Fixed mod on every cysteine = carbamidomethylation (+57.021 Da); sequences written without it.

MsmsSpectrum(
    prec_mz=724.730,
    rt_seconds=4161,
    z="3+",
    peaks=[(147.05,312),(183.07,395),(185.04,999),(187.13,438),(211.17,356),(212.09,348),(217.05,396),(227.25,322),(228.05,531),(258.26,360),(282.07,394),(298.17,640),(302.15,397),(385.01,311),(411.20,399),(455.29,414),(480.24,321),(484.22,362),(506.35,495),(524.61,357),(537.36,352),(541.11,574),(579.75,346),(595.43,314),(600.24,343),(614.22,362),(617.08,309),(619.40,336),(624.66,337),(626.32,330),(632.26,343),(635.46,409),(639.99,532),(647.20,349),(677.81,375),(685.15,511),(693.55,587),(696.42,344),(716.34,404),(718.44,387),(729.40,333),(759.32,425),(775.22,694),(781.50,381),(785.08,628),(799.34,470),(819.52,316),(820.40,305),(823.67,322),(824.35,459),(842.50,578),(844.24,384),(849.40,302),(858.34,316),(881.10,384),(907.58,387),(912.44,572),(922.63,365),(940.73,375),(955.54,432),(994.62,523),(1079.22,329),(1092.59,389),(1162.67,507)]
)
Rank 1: LALLNVATQGVHLWDLQDR(+10)
Confidence: 99%
Formula: C91[13C]6H156N24[15N]4O28
Calculated monoisotopic mass: 2171.1727 Da
Cleavages seen: 7 of 18
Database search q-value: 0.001
Organism: Homo sapiens
Order not fixed by the main ion series: L1-L3, V6-Q9, G10-V11, L13-W14, D15-R19
Explained peaks: {"y1 or b2": 185.04, "b3": 298.17, "y4 or b11++": 541.11, "y17++ or b18++": 994.62, "y14++": 824.35, "y7": 955.54, "b14++": 759.32, "b4": 411.20, "y8": 1092.59, "y10++": 624.66}

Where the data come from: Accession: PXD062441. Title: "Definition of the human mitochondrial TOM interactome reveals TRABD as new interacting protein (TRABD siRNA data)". The origin of the sample is Homo sapiens. Cleaved with trypsin. Tandem mass spectra were obtained on Orbitrap Ascend by means of HCD fragmentation. Expect fragment mass errors of up to 0.5 m/z.